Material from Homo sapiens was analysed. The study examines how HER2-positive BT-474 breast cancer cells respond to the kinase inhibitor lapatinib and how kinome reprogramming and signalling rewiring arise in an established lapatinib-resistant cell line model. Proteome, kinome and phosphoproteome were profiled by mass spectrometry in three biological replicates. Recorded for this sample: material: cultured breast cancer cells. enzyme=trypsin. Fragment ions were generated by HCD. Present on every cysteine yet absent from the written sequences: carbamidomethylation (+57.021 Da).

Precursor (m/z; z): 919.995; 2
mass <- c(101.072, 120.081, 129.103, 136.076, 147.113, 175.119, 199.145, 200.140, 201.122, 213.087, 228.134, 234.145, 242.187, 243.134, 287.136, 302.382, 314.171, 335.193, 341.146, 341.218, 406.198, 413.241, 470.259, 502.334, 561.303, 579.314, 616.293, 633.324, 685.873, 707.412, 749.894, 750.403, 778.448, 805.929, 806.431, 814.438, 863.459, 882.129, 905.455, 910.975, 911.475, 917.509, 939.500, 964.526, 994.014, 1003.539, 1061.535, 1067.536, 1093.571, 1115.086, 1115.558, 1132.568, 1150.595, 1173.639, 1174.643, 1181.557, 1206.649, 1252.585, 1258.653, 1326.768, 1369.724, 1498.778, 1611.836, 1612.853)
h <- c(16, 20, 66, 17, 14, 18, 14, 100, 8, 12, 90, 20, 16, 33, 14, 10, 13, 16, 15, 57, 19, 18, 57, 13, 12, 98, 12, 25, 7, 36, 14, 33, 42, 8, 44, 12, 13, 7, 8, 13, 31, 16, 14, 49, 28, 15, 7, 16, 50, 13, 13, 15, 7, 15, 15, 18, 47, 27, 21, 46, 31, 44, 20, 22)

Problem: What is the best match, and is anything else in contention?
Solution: NILEYLEWAKPFTSK [probable]

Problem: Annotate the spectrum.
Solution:
* 200.14 = a2
* 579.31 = y5
* 228.13 = b2
* 129.10 = y1-H2O
* 341.22 = b3
* 470.26 = b4
* 1093.57 = y9
* 964.53 = y8
* 1206.65 = y10
* 806.43 = y13²⁺
* 778.45 = y7
* 707.41 = y6
* 243.13 = int. LE
* 911.48 = precursor-NH3²⁺
* 1369.72 = y11
* 633.32 = b5
* 234.15 = y2
* 120.08 = Imm-F
* 1611.84 = y13
* 406.20 = int. LEY
* 136.08 = Imm-Y
* 335.19 = y3
* 1132.57 = b9
* 147.11 = y1
* 910.98 = precursor-H2O²⁺
* 561.30 = y5-H2O
* 616.29 = b5-NH3
* 1061.54 = b8

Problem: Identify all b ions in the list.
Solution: b2, b3, b4, b5, b8 and b9.

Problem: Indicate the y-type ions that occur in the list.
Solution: y1, y2, y3, y5, y6, y7, y8, y9, y10, y11 and y13.

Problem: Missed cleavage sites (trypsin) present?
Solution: The peptide contains none.

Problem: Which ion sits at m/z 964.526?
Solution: Ion: y8. m/z: 964.526. Corresponds to the last 8 residues (WAKPFTSK), charge 1+.